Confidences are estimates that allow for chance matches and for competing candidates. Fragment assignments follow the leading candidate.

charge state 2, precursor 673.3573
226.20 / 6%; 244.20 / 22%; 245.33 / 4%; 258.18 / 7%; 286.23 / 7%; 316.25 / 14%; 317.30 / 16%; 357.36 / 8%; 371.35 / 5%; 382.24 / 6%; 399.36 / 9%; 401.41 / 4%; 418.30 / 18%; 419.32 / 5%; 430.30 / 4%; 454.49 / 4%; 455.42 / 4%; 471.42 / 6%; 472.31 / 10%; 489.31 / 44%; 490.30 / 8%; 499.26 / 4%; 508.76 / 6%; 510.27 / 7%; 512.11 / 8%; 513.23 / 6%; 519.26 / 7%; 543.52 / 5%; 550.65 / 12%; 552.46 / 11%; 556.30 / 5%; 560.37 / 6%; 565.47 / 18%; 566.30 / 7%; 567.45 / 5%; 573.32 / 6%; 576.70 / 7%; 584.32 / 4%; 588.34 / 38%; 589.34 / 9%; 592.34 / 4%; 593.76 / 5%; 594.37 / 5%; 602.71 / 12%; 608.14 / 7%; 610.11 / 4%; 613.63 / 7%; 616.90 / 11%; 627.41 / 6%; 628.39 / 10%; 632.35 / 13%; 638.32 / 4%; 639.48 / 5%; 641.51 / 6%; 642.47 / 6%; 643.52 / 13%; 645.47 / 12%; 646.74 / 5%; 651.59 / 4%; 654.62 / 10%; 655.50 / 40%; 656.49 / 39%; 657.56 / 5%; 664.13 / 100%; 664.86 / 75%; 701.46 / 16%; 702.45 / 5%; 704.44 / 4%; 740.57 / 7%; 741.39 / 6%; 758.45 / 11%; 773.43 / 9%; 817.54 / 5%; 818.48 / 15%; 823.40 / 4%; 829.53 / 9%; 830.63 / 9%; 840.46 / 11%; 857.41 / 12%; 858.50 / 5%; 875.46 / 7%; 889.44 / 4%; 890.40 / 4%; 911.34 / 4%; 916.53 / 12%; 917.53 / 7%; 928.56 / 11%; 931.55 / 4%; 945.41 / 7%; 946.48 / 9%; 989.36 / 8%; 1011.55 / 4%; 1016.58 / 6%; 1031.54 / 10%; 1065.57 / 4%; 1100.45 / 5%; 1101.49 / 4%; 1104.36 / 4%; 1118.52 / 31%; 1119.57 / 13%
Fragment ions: 317.30 y(3); 418.30 y(4); 419.32 y(4) iso1; 430.30 b(4); 472.31 y(5)-NH3; 489.31 y(5); 490.30 y(5) iso1; 499.26 b(5)-H2O; 588.34 y(6); 589.34 y(6) iso1; 616.90 y(12)++; 664.13 prec-H2O++; 701.46 y(7); 702.45 y(7) iso1; 758.45 b(7); 829.53 y(8); 840.46 b(8)-NH3; 857.41 b(8); 858.50 b(8) iso1; 916.53 y(9); 917.53 y(9) iso1; 928.56 b(9); 1011.55 b(10)-H2O; 1031.54 y(10); 1118.52 y(11); 1119.57 y(11) iso1
Candidate sequences: {"INSDSQIVATAAR": 0.99}
Modified residues: none
Residues whose order the peaks leave open: A11-R13

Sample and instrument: Species in the dataset: Bathymodiolus thermophilus and Bathymodiolus azoricus. Sample conditions: material: gill tissue. Digestion protease: trypsin. The fragment scans are low resolution (about ±0.5 m/z).